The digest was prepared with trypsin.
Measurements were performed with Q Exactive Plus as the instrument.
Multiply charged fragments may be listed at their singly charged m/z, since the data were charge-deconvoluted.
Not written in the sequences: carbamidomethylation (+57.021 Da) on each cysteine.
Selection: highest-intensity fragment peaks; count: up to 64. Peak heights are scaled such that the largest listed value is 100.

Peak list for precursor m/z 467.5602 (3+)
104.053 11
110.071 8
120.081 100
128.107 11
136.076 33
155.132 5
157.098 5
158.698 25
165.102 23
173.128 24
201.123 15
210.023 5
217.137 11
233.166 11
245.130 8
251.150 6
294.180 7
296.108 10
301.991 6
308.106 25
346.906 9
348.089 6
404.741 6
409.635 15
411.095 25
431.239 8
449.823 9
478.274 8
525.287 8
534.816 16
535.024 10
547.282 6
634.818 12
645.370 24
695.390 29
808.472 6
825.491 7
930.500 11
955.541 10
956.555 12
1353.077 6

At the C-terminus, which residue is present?
K = lysine.

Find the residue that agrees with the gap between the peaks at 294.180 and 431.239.
For a gap of 137.059, the match is histidine (H), with residue mass 137.059.

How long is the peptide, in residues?
Residue count: 11.

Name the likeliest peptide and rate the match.
FCYGDITIHFK
Match probability: 0.99

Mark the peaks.
Imm-F 120.081, Imm-Y 136.076, b2 308.106, y5 645.370, y8 930.500, y3 431.239, Imm-H 110.071, y2 294.180, y9²⁺ 547.282

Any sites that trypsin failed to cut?
Zero missed sites.

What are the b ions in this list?
b2.

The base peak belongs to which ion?
Identity of m/z 120.081: Imm-F - the immonium ion of phenylalanine.